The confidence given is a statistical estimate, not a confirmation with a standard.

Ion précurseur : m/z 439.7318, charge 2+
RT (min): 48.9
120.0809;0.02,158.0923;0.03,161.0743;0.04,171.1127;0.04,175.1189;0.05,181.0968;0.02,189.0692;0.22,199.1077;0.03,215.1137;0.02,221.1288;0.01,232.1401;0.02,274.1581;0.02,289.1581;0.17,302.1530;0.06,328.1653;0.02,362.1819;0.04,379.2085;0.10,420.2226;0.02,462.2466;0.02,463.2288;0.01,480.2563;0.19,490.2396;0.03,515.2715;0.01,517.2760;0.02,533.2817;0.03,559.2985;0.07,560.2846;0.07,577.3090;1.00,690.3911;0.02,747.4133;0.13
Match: MGIPTFGR, confident
Precursor error: +1.2 ppm
From protein: Chitinase-3-like protein 1 (CHI3L1, P36222)
Organism: Homo sapiens
Observed mass: 877.449 Da
Fragment assignments:
120.0809;0.02 = Imm-F,158.0923;0.03 = y1-NH3,161.0743;0.04 = a2,171.1127;0.04 = int. GI,175.1189;0.05 = y1,181.0968;0.02 = int. PT-H2O,189.0692;0.22 = b2,199.1077;0.03 = int. PT,215.1137;0.02 = y2-NH3,221.1288;0.01 = ?,232.1401;0.02 = y2,274.1581;0.02 = a3,289.1581;0.17 = y5²⁺,302.1530;0.06 = b3,328.1653;0.02 = ?,362.1819;0.04 = y3-NH3,379.2085;0.10 = y3,420.2226;0.02 = ?,462.2466;0.02 = y4-H2O,463.2288;0.01 = y4-NH3,480.2563;0.19 = y4,490.2396;0.03 = ?,515.2715;0.01 = ?,517.2760;0.02 = ?,533.2817;0.03 = ?,559.2985;0.07 = y5-H2O,560.2846;0.07 = y5-NH3,577.3090;1.00 = y5,690.3911;0.02 = y6,747.4133;0.13 = y7

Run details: The sample was obtained from Homo sapiens. Note that fragmentation was by HCD.